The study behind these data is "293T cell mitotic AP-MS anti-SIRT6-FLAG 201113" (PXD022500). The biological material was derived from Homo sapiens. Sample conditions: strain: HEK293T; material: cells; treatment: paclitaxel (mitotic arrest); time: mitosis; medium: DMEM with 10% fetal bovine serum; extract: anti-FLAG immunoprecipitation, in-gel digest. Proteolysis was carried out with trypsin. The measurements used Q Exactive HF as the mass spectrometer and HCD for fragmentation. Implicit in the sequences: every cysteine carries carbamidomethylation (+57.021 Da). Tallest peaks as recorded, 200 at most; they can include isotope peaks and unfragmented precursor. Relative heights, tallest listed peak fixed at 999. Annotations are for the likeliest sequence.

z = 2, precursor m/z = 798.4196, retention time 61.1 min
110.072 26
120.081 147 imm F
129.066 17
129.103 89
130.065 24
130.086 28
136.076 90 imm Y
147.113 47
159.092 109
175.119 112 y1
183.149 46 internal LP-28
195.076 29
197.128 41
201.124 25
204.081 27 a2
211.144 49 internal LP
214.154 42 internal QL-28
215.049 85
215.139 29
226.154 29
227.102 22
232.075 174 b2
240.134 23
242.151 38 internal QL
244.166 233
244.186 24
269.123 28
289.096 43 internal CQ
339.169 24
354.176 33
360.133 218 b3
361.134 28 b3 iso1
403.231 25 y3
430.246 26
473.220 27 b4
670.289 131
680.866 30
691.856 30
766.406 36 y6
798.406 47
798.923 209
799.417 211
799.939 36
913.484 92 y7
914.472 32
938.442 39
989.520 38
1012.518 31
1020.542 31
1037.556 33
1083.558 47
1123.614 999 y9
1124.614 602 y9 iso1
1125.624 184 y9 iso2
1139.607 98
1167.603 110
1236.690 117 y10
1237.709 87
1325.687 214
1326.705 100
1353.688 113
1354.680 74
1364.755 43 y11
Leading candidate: ACQLPLFSYIVER - secure
Chemical formula: C73H114N18O20S | Precursor error: +4.3 ppm | Intensity explained: 53% | Bond coverage: 7 of 12 | Protein: Transformation/transcription domain-associated protein (TRRAP, Q9Y4A5) | Protein's organism: Homo sapiens | Observed mass: 1594.825 Da